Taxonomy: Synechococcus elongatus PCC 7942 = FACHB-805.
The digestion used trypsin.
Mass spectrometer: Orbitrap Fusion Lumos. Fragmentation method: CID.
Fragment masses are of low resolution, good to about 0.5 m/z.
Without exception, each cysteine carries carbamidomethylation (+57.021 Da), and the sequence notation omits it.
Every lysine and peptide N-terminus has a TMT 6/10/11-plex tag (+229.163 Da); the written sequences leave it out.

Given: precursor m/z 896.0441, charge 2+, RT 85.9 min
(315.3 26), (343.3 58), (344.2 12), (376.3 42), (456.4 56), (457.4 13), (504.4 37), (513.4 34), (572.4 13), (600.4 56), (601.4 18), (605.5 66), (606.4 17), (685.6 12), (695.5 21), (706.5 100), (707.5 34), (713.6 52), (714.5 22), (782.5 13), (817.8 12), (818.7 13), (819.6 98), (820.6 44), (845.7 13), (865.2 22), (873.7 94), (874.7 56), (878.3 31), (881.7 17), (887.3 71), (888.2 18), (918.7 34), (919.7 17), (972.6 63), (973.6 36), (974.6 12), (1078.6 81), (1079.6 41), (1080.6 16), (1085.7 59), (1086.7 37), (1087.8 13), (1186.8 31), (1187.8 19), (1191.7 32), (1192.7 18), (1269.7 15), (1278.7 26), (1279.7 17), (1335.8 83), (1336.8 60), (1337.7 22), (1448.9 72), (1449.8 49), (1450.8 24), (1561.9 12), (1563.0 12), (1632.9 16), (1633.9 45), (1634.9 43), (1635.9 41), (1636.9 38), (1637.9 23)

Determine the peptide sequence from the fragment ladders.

Precursor m/z = 896.0441, charge = 2+, neutral mass = 1790.074 Da.

y-ion series, C-terminus onward, starting at 19.018 (water plus a proton):
y1 376.3: +357.3 = K(+229.16)
y2 504.4: +128.1 = Q
y3 605.5: +101.1 = T
y4 706.5: +101.0 = T
y5 819.6: +113.1 = L/I
y6 918.7: +99.1 = V
y7 1078.6: +159.9 = C(+57.02)
y8 1191.7: +113.1 = L/I
y9 1278.7: +87.0 = S
y10 1335.8: +57.1 = G
y11 1448.9: +113.1 = L/I
Final y -> MH+: 342.2 = L/I with the terminal +229.16

Series: b; read from: N-terminus; start: a proton (1.007):
b1 343.3: +342.3 = L/I with the terminal +229.16
b2 456.4: +113.1 = L/I
b3 513.4: +57.0 = G
b4 600.4: +87.0 = S
b5 713.6: +113.2 = L/I
b7 972.6: +259.0 = a gap that fits C(+57.02) + V, or M + Q (order open)
b8 1085.7: +113.1 = L/I
b9 1186.8: +101.1 = T
Gap between the last b ion and the whole peptide (MH+, less water): 586.3 = residues left unassigned

It matches ILGSLCVLTTQK, which is 1790.074 Da by calculation. The steps do not tell L from I, so the letters chosen there are not shown by the ladders.

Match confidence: 99%
Interpreted peaks: {"376.3": "y1 +K", "504.4": "y2 +Q", "605.5": "y3 +T", "706.5": "y4 +T", "819.6": "y5 +L", "918.7": "y6 +V", "1078.6": "y7 +C", "1191.7": "y8 +L", "1278.7": "y9 +S", "1335.8": "y10 +G", "1448.9": "y11 +L", "343.3": "b1 +I", "456.4": "b2 +L", "513.4": "b3 +G", "600.4": "b4 +S", "713.6": "b5 +L", "972.6": "b7 +CV", "1085.7": "b8 +L", "1186.8": "b9 +T", "695.5": "b5-18", "1269.7": "b10-18", "315.3": "a1", "572.4": "a4", "685.6": "a5", "887.3": "precursor-18^2", "457.4": "b2 iso1", "601.4": "b4 iso1", "606.4": "y3 iso1", "707.5": "y4 iso1", "714.5": "b5 iso1", "820.6": "y5 iso1", "919.7": "y6 iso1", "973.6": "b7 iso1", "1079.6": "y7 iso1", "1086.7": "b8 iso1", "1187.8": "b9 iso1", "1192.7": "y8 iso1", "1279.7": "y9 iso1", "1336.8": "y10 iso1", "1449.8": "y11 iso1"}